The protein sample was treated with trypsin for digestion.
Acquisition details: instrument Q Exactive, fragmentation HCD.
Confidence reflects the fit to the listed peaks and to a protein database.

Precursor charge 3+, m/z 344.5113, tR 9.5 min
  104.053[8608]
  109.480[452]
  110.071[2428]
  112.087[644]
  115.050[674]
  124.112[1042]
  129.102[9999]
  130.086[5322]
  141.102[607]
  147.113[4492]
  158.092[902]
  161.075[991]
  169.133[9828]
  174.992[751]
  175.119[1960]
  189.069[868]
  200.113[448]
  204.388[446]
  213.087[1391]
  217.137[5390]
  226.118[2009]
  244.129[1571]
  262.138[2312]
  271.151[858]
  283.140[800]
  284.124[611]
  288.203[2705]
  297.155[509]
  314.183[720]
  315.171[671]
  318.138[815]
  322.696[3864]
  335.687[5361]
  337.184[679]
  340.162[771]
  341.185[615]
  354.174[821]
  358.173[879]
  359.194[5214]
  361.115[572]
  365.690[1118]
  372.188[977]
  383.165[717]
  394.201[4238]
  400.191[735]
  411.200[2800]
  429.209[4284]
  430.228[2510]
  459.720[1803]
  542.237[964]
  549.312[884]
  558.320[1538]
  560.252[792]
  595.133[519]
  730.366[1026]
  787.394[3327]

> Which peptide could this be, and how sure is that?
IMGGDKAPDK [99%]

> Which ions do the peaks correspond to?
129.102 is y1-18; 104.053 is Imm-M; 217.137 is a2; 130.086 is y1-17; 359.194 is y3; 147.113 is y1; 394.201 is y8(2+); 787.394 is y8; 430.228 is y4; 262.138 is y2; 459.720 is y9(2+); 244.129 is y2-18; 558.320 is y5; 213.087 is internal PD; 365.690 is y7(2+); 730.366 is y7; 161.075 is internal MG-28; 372.188 is internal GDKA; 358.173 is internal GGDK; 189.069 is internal MG; 271.151 is y5-17(2+); 337.184 is y6(2+); 115.050 is internal GG; 341.185 is y3-18; 284.124 is internal APD; 361.115 is internal MGGD

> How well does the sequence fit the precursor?
By calculation the m/z is 344.5112, which means an error of +0.3 ppm.

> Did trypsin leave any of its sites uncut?
n = 1; after K6.

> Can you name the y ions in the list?
y1, y2, y3, y4, y5, y6, y7, y8 and y9.

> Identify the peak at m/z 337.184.
m/z 337.184 is assigned as y6(2+), that is, the last 6 residues (DKAPDK), charge 2+.